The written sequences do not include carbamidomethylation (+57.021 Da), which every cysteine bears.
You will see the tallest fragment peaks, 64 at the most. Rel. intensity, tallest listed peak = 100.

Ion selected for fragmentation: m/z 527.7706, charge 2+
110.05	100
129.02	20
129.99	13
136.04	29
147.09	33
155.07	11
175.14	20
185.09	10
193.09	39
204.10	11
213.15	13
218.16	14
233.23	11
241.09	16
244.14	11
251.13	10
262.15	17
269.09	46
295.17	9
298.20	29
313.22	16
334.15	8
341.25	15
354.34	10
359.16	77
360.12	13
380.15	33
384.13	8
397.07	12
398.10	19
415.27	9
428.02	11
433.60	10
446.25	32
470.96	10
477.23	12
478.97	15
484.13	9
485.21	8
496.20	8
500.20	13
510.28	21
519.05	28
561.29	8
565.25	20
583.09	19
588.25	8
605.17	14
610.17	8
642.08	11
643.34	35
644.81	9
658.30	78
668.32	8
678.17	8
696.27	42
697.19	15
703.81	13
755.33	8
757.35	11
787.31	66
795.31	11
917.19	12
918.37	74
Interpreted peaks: 147.09: y1 | 262.15: y2 | 359.16: y3 | 658.30: y6 | 757.35: y7 | 298.20: b2 | 397.07: b3 | 484.13: b4 | 696.27: b6 | 129.02: y1-H2O | 244.14: y2-H2O | 565.25: b5-H2O | 678.17: b6-H2O | 668.32: a6 | 360.12: y3 isotope | 697.19: b6 isotope
Ranked matches:
#1 HCVSVIPDK, firm, 99%
Modifications: only the fixed ones; Elemental formula: C45H75N13O14S; Calculated mass: 1053.5277 Da; Cleavages seen: 6 of 8; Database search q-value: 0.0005; Protein match: Centriolar coiled-coil protein of 110 kDa (CCP110, O43303); Taxon: Homo sapiens; Measured neutral mass: 1053.527 Da

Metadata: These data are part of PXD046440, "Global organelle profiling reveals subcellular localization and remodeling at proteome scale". The study's record names Homo sapiens and Human coronavirus OC43. Native immunoprecipitation of endogenously tagged proteins from HEK293 cells, on-bead tryptic digestion; reverse-phase nanoLC (EasyNano 1200) coupled to Orbitrap Fusion Lumos. Sample details: strain: HEK293; material: cells. Protein cleavage by trypsin. Instrument and fragmentation method: Orbitrap Fusion Lumos, HCD. Fragment masses are of low resolution, good to about 0.5 m/z.